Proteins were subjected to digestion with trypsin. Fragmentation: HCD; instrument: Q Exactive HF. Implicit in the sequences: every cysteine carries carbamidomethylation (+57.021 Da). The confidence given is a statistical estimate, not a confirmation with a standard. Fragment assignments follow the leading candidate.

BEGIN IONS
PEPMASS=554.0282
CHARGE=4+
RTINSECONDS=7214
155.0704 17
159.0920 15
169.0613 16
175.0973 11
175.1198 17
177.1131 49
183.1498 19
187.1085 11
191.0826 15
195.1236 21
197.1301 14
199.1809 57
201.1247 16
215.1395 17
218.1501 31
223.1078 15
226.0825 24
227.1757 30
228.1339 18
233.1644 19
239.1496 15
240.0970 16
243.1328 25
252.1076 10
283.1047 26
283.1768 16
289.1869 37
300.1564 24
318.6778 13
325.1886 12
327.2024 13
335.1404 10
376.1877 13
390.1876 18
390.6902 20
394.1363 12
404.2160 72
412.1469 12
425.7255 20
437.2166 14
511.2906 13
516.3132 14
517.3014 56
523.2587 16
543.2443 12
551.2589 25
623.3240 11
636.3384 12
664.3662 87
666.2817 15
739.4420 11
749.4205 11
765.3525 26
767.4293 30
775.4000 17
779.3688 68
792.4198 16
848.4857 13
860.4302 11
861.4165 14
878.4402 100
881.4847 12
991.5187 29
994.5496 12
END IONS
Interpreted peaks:
y2	218.1501
b3	300.1564
b4	437.2166
b5	551.2589
b7	779.3688
b7++	390.1876
b8	878.4402
b9	991.5187
y2-NH3	201.1247
b8-H2O	860.4302
b8-NH3	861.4165
Likeliest peptide: LGEHNIN[Deamidated]VLEGNEQFVNSAK
Probability: 60%
Next best: LGEHNIDVLEGGEQFIDAEK [15%]
Neutral mass: 2212.084 Da